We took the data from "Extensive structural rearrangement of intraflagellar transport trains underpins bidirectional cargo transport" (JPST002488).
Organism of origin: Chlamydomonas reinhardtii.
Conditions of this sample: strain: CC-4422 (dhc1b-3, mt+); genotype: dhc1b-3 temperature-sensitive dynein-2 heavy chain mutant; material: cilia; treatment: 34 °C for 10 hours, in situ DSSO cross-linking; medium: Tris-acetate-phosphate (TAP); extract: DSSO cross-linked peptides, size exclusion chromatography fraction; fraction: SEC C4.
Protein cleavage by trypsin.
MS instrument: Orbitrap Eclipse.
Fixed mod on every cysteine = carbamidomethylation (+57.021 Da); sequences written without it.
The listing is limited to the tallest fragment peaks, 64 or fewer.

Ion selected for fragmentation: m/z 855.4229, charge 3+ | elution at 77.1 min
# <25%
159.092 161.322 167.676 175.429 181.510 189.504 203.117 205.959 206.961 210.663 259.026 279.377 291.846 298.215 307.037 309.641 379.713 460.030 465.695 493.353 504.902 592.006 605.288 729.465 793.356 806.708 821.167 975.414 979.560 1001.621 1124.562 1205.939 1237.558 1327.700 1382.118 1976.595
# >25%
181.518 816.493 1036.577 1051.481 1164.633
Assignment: YTREPAAFDWYQGYSGLSAILR - 90%
Formula: C119H170N30O34 | Mass error: -1.1 ppm | Matched intensity: 34% | Bond coverage: 7 of 21 | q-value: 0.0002 | Source protein: Methyltransferase type 11 domain-containing protein (CHLRE_08g362700v5, A0A2K3DGL3) | Location: 14-35 | Measured neutral mass: 2563.247 Da
Interpreted peaks: y7 (729.465), y8 (816.493), y9 (979.560), y10 (1036.577), y11 (1164.633), y12 (1327.700), b9 (1051.481), b10 (1237.558), b13^2+ (793.356), internal AIL (298.215), imm. W (159.092)